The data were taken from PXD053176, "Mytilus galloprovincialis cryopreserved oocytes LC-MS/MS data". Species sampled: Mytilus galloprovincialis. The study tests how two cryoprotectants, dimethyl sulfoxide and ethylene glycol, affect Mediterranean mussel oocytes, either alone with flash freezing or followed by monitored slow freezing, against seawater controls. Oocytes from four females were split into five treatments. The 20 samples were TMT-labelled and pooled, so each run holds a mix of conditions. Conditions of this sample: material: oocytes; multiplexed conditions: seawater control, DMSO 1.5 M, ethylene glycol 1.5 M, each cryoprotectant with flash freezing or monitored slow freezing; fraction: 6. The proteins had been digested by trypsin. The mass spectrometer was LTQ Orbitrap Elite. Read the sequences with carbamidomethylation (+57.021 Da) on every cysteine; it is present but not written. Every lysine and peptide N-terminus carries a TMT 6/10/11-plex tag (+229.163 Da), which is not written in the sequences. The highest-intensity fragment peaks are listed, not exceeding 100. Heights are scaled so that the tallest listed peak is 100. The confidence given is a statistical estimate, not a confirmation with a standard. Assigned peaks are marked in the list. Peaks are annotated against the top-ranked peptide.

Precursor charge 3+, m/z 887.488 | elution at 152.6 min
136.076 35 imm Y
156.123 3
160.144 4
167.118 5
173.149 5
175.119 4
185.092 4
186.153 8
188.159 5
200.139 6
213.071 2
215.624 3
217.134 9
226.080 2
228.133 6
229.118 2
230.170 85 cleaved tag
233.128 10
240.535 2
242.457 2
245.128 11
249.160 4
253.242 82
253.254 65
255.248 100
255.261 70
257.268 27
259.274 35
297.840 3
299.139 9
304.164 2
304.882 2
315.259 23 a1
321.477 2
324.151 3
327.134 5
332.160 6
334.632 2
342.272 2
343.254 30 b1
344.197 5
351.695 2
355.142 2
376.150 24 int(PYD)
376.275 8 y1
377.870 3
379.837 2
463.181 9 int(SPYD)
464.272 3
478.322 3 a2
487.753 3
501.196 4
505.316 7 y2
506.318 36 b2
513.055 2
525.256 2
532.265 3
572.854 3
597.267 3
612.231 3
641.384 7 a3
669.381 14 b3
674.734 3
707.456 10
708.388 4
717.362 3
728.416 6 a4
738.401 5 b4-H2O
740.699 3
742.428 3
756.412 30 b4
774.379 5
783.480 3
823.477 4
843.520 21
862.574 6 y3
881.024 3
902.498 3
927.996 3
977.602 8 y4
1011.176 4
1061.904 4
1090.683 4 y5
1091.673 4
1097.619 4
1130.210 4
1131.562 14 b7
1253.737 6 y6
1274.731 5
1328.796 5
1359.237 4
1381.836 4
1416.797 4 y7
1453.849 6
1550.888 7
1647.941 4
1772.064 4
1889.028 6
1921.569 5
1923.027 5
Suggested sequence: IYYSPYDLYYLN[+0.9840]KEK
Posterior probability: 0.99
Close rivals: none
Mods: deamidation on N12
Chemical formula: C120[13C]12H193N20[15N]3O34
Share of listed intensity explained: 34%
Bond coverage: 12 of 14
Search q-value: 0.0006
Protein: Large ribosomal subunit protein uL16m (MGAL_10B023584, A0A8B6FBJ4)
Position in protein: 233-247